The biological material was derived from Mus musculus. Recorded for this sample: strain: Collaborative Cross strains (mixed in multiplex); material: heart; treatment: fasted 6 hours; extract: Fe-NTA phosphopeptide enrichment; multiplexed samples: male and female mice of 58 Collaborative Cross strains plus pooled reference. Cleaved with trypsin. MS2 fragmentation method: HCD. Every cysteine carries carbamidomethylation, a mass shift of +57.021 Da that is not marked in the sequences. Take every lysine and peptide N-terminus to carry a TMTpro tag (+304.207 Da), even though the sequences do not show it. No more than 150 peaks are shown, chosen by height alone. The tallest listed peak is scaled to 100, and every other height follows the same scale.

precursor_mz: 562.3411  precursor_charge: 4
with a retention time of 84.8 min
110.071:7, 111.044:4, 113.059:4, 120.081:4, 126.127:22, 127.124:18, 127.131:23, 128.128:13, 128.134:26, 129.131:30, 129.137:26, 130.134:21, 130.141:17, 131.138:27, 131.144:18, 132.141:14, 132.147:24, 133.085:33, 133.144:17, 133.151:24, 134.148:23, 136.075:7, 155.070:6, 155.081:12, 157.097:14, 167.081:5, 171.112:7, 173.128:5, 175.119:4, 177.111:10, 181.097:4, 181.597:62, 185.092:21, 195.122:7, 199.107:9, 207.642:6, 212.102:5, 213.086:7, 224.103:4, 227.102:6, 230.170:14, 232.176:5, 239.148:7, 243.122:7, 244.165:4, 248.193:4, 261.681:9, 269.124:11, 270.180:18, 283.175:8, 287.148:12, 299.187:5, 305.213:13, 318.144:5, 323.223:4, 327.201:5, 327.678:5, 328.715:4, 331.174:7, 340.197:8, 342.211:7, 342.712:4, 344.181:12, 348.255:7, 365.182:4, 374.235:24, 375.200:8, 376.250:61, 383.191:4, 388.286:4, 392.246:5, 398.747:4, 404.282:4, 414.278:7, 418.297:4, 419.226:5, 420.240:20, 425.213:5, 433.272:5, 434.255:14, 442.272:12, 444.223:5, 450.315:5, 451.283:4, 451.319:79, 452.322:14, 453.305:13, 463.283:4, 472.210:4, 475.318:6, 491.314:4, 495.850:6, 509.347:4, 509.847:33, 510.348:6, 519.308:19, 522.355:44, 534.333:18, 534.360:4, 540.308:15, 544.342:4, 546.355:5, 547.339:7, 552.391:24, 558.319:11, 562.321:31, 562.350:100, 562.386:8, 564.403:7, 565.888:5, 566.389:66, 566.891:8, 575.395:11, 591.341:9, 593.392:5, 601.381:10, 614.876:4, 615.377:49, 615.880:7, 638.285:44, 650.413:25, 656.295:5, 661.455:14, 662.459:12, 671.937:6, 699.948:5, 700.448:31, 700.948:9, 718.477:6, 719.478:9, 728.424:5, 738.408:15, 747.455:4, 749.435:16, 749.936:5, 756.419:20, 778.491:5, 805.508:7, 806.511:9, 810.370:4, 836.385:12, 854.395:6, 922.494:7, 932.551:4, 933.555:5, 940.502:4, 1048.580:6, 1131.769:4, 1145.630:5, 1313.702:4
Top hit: KVS(ph)LLPGGGVGAAK (0.99)
Molecular formula: C80[13C]21H176N19[15N]6O28P
Explained intensity: 42%
Bonds covered: 7 of 13
Organism: Mus musculus
Observed mass: 2245.335 Da
Annotation:
126.127	reporter ion
127.124	reporter ion
127.131	reporter ion
128.128	reporter ion
128.134	reporter ion
129.131	reporter ion
129.137	reporter ion
130.134	reporter ion
130.141	reporter ion
131.138	reporter ion
131.144	reporter ion
132.141	reporter ion
132.147	reporter ion
133.144	reporter ion
133.151	reporter ion
134.148	reporter ion
212.102	internal-PGG
261.681	y(2)++
269.124	internal-PGGG
305.213	tag ion
425.213	internal-PGGGVG
451.319	y(1)
452.322	y(1) M+1
453.305	b(3)-H3PO4++
509.847	b(4)-H3PO4++
510.348	b(4)-H3PO4++ M+1
522.355	y(2)
566.389	b(5)-H3PO4++
566.891	b(5)-H3PO4++ M+1
593.392	y(3)
615.377	b(5)++
615.880	b(5)++ M+1
650.413	y(4)
671.937	b(8)-H3PO4++
700.448	b(9)-H3PO4++
700.948	b(9)-H3PO4++ M+1
749.435	b(9)++
749.936	b(9)++ M+1
778.491	b(11)-H3PO4++
806.511	y(6)
1131.769	b(5)-H3PO4